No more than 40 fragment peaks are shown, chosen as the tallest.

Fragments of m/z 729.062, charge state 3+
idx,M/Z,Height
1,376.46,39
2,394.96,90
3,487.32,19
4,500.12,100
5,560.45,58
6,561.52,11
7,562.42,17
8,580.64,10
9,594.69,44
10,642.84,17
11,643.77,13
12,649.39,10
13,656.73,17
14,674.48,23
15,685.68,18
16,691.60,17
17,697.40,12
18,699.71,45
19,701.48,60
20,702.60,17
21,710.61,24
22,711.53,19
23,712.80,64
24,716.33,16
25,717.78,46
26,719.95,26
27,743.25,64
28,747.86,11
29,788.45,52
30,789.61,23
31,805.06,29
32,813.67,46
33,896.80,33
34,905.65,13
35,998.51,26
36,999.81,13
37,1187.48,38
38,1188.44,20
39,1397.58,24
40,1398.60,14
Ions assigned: [(376.46, "y1 +K(tmt)"), (560.45, "y3 +PS"), (674.48, "y4 +N"), (580.64, "y8++"), (813.67, "b14++"), (905.65, "b16++ +PS"), (896.80, "b16-H2O++"), (747.86, "b13-H2O++ or b13-NH3++"), (561.52, "y3 iso1")]
What it could be:
  SIHLFIDSLLNEENPSK(tmt) [likely, 75%]
  other [unlikely, 25%]
Observed mass: 2184.164 Da

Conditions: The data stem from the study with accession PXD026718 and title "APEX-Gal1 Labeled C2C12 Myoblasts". This sample is of Mus musculus origin. Sample details: strain: C2C12; material: myoblast cells; treatment: APEX-galectin-1 proximity labeling; extract: streptavidin enrichment of biotinylated proteins. For digestion, trypsin was used. Fragment spectra were generated by CID and measured on Orbitrap Fusion. Fragment tolerance: 0.5 m/z.